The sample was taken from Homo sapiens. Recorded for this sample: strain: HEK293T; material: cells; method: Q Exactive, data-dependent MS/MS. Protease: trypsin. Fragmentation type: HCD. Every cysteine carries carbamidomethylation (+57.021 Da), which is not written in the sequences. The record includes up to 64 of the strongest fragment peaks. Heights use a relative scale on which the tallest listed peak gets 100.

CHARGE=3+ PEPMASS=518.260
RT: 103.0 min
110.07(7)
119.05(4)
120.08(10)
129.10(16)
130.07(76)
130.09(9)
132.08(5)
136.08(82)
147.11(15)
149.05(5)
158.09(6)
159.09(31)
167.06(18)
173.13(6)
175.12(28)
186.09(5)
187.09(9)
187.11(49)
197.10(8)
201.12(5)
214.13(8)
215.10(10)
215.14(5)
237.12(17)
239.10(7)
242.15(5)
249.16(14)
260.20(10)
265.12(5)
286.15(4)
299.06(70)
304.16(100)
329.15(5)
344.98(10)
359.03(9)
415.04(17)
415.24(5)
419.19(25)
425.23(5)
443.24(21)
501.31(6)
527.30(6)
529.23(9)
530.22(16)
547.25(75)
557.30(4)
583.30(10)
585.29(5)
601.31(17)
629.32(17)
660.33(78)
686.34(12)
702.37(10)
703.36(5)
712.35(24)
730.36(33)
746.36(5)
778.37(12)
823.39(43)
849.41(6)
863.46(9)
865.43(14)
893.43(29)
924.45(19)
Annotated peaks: 136.08 imm Y; 158.09 y1-NH3; 159.09 imm W; 175.12 y1; 197.10 b2-NH3; 214.13 b2; 242.15 LQ internal; 265.12 y4-H2O++; 286.15 y2-H2O; 304.16 y2; 415.24 a4; 419.19 y3; 425.23 b4-H2O; 443.24 b4; 529.23 y4-H2O; 530.22 y4-NH3; 547.25 y4; 629.32 b5; 660.33 y5; 702.37 a6; 712.35 b6-H2O; 730.36 b6; 823.39 y6; 865.43 a7; 893.43 b7; 924.45 y7
Rank 1: GRQTWTYLQDER
Est. probability: 0.90
Next best: -
Modifications: none
Calculated mass: 1551.7430 Da
Matched intensity: 58%
Bonds covered: 9 of 11
From protein: Lanosterol synthase (LSS, P48449)
Protein's organism: Homo sapiens